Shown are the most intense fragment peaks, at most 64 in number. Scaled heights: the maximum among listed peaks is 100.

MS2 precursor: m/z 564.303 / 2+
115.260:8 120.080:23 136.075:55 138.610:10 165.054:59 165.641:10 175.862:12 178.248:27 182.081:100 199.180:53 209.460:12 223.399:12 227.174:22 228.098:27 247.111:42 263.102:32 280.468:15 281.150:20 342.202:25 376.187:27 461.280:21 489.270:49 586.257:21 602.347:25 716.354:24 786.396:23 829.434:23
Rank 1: IIDFLSGTVY (prob. 0.99)
Modified residues: none | Formula: C54H82N10O16 | Calculated monoisotopic mass: 1126.5910 Da | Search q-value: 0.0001 | Precursor neutral mass: 1126.591 Da | Residues whose order the peaks leave open: S6-T8
What each peak is:
120.080	imm F
136.075	imm Y
182.081	y1
199.180	a2
227.174	b2
263.102	int. DF
281.150	y2
342.202	b3
376.187	int. IDF
489.270	b4
602.347	b5
786.396	y7
829.434	b8-H2O

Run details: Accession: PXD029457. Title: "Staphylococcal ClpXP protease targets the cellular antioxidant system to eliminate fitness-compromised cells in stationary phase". This sample is of Staphylococcus aureus origin. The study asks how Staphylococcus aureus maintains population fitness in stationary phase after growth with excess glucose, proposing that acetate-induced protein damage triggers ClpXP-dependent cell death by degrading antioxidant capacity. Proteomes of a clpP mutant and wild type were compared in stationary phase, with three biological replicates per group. 100 µg protein reduced (DTT), alkylated (iodoacetamide), trypsin digested, C18 cleaned; 500 ng on 50 cm PepMap C18 nanoLC, 155 min gradient; Orbitrap Fusion Lumos DDA, HCD, MS1 120k, MS2 30k. Digestion was done with trypsin. Instrument of acquisition: Orbitrap Fusion Lumos.